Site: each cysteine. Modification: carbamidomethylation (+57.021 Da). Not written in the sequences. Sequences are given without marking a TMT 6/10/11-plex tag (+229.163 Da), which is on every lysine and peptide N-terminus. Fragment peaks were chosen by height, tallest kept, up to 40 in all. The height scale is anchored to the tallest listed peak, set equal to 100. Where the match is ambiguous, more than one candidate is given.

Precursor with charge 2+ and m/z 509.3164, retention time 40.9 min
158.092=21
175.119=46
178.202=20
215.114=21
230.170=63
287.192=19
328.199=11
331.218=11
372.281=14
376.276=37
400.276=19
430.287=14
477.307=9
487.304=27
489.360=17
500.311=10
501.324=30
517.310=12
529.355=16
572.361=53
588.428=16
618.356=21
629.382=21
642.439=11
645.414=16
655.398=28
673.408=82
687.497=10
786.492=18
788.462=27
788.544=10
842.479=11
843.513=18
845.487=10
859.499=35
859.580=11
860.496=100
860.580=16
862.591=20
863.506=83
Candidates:
1) GLTATLGR - 0.99
Mods: only the fixed ones; Molecular formula: C41[13C]4H81N12[15N]O13; Mass error: +0.1 ppm; Backbone bonds with an ion: 7 of 7; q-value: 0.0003; Order not fixed by the main ion series: none
Peak labels:
158.092=21 (y1-NH3)
175.119=46 (y1)
178.202=20 (none)
215.114=21 (y2-NH3)
230.170=63 (tag ion)
287.192=19 (b1)
328.199=11 (y3-NH3)
331.218=11 (none)
372.281=14 (a2)
376.276=37 (none)
400.276=19 (b2)
430.287=14 (none)
477.307=9 (none)
487.304=27 (none)
489.360=17 (none)
500.311=10 (precursor-H2O(2+))
501.324=30 (b3)
517.310=12 (y5)
529.355=16 (none)
572.361=53 (b4)
588.428=16 (none)
618.356=21 (y6)
629.382=21 (none)
642.439=11 (none)
645.414=16 (a5)
655.398=28 (b5-H2O)
673.408=82 (b5)
687.497=10 (none)
786.492=18 (b6)
788.462=27 (none)
788.544=10 (none)
842.479=11 (none)
843.513=18 (b7)
845.487=10 (none)
859.499=35 (none)
859.580=11 (none)
860.496=100 (none)
860.580=16 (none)
862.591=20 (none)
863.506=83 (none)

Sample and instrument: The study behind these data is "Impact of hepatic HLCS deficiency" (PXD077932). The sample analysed here came from Mus musculus. Protease used: trypsin. MS/MS on Orbitrap Fusion Lumos, fragmentation by HCD.